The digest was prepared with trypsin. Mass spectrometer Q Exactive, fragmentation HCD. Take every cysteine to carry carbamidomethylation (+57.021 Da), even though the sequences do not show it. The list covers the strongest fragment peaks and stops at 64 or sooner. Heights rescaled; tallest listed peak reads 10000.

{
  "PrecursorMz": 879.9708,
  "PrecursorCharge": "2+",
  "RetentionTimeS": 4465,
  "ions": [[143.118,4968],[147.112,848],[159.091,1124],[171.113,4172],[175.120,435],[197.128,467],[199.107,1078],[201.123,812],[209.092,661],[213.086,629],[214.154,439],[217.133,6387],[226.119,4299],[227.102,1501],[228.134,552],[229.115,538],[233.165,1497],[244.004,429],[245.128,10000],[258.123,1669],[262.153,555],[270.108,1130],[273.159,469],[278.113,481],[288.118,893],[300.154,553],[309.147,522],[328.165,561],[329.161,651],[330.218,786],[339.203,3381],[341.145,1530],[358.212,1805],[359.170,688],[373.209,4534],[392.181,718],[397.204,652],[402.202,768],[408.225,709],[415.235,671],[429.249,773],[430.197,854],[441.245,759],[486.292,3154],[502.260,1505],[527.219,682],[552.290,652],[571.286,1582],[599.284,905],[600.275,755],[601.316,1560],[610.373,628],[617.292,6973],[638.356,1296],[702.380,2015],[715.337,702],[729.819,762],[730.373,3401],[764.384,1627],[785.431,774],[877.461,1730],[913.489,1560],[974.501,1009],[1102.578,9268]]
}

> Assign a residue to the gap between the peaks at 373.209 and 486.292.
They sit 113.083 apart, and that matches leucine or isoleucine (L/I) (residue mass 113.084).

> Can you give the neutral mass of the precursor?
(m/z − 1.00728) × 2 = 1757.927 Da.

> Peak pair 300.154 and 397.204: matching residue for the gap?
Here the gap is 97.050, a match for proline (P) with its residue mass of 97.053.

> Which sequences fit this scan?
AVEPFIPQLYDLPEK
Confidence: secure, 99%
Competing matches: none

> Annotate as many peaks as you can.
  1102.58 y9
  617.29 int. PQLYD
  143.12 a2
  373.21 y3
  171.11 b2
  730.37 int. PQLYDL
  339.20 int. IPQ
  486.29 y4
  358.21 int. PFI
  877.46 y7
  764.38 y6
  601.32 y5
  147.11 y1
  392.18 int. LYD
  397.20 b4
  300.15 b3

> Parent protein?
Steroid 5-alpha reductase C-terminal domain-containing protein (MMYC01_202270, A0A175WAD3), residues 18 to 32.

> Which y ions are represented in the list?
y1, y3, y4, y5, y6, y7 and y9.